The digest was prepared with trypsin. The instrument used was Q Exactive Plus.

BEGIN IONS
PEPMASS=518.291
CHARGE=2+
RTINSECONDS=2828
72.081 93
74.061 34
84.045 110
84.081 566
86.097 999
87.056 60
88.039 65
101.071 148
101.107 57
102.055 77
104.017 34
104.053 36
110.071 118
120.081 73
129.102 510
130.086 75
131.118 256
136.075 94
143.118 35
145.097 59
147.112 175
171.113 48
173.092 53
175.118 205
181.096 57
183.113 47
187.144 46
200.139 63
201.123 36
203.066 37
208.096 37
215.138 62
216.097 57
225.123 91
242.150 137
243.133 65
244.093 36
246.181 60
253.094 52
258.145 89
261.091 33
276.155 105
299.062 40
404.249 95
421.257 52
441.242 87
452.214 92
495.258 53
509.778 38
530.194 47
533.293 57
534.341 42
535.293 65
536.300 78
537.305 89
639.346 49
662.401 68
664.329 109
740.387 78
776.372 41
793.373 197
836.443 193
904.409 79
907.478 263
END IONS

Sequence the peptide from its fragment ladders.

The precursor at m/z 518.291 with charge 2+ has a neutral mass of 1034.567 Da.

y ladder, read from the C-terminal end, beginning with water plus a proton (19.018):
y1 175.118: +156.100 = R
y3 421.257: +246.139 = a gap, perhaps F + V
y4 534.341: +113.084 = L/I
y5 662.401: +128.060 = Q
y ion 836.443: +174.042 = an unresolved gap
y ion 907.478: +71.035 = A
From the last y ion to the whole peptide (MH+): 128.10 = K

These steps get as far as KA[gap 174.042]QL[gap 246.139]R, leaving the gaps open. Each L may be isoleucine.

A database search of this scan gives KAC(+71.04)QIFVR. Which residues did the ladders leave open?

The gap of 174.042 is C(+71.04), calculated 174.046.
The gap of 246.139 is FV, calculated 246.137.
Its calculated mass is 1034.570 Da, and the precursor gives 1034.567.

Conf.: highly likely, 90%
Interpreted peaks: 86.097: immonium L/I | 84.081: immonium K-NH3 | 907.478: y7 | 175.118: y1 | 836.443: y6 | 101.071: immonium Q | 84.045: immonium Q-NH3 | 72.081: immonium V | 120.081: immonium F | 662.401: y5 | 200.139: b2 | 101.107: a1 | 421.257: y3 | 183.113: b2-NH3 | 534.341: y4 | 509.778: prec-NH3++